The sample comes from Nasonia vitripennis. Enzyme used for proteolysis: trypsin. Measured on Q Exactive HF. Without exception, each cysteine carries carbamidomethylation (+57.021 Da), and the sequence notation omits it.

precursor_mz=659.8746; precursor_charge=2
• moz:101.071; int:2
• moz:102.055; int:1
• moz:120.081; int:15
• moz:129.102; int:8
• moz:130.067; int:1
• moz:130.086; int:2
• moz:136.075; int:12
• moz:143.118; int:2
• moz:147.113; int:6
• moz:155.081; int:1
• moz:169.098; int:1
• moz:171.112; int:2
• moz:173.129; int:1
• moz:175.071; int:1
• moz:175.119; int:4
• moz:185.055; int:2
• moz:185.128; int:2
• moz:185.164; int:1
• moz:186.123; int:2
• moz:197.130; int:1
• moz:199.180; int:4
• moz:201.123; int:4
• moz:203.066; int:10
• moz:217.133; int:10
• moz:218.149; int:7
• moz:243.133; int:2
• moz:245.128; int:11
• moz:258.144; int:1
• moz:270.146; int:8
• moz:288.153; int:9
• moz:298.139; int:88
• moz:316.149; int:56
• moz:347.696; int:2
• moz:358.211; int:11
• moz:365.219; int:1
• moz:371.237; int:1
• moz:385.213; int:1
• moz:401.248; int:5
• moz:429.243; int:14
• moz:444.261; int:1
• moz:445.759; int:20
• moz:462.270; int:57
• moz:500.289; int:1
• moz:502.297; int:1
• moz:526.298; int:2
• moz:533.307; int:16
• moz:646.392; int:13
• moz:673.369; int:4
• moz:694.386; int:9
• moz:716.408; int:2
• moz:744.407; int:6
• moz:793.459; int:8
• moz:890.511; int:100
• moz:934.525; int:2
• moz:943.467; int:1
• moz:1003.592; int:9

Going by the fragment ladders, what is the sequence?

Taking the precursor at m/z 659.8746 with its charge of 2+, we get a neutral mass of 1317.735 Da.

y ladder, read from the C-terminal end, beginning with water plus a proton (19.018):
y1 147.113: +128.095 = K
y2 218.149: +71.036 = A
y3 365.219: +147.070 = F
y4 462.270: +97.051 = P
y5 533.307: +71.037 = A
y6 646.392: +113.085 = L/I
y7 793.459: +147.067 = F
y8 890.511: +97.052 = P
y9 1003.592: +113.081 = L/I
From the final y ion to the full peptide (MH+): 315.15 = a stretch that the mass alone does not identify

b ladder from the N-terminus, baseline proton = 1.007:
b2 203.066: +202.059 = tentatively A + M, or D + S, order unknown
b3 316.149: +113.083 = L/I

Putting the steps together: <gap 202.059>LLPFLAPFAK. This is not a full sequence. L stands for leucine or isoleucine, which have the same mass.

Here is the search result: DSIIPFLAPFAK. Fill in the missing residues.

202.059 Da is DS, whose residues add up to 202.059.
Peptide mass: 1317.733 Da (calculated).

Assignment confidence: almost certain, 99%
Fragment annotation: 147.113 (y1); 218.149 (y2); 365.219 (y3); 462.270 (y4); 533.307 (y5); 646.392 (y6); 793.459 (y7); 890.511 (y8); 445.759 (y8 2+); 1003.592 (y9); 502.297 (y9 2+); 203.066 (b2); 316.149 (b3); 129.102 (y1-H2O); 130.086 (y1-NH3); 201.123 (y2-NH3); 444.261 (y4-H2O); 185.055 (b2-H2O); 298.139 (b3-H2O); 175.071 (a2); 288.153 (a3); 169.098 (internal-AP); 185.128 (internal-LA); 217.133 (internal-PF-CO); 245.128 (internal-PF); 358.211 (internal-IPF); 526.298 (internal-PFLAP); 673.369 (internal-PFLAPF); 120.081 (F immonium)